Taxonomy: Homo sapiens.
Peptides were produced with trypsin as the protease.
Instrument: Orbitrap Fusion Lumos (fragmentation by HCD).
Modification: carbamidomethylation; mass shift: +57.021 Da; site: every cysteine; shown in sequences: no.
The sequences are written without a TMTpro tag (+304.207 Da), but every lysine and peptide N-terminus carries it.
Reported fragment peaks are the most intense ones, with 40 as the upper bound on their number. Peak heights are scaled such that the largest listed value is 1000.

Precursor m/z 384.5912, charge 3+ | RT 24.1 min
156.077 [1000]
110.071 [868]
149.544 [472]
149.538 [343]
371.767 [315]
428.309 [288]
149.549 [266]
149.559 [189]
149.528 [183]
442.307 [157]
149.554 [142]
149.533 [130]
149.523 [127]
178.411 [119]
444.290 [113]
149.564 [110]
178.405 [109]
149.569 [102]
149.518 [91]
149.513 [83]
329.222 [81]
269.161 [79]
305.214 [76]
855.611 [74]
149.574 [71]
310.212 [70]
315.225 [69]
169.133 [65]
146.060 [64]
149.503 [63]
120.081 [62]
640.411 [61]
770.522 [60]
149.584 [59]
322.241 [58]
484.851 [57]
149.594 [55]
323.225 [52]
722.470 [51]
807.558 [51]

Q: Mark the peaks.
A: {"y1": 156.077, "y2": 269.161, "b3++": 329.222, "b4": 770.522, "b5++": 442.307, "b3-NH3": 640.411, "int(PVL)": 310.212, "imm. H": 110.071, "tag ion": 305.214}

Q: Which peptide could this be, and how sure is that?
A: RPVLLLH, fairly confident, 95%

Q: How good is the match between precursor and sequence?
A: Calculated m/z: 384.5910; error: +0.6 ppm.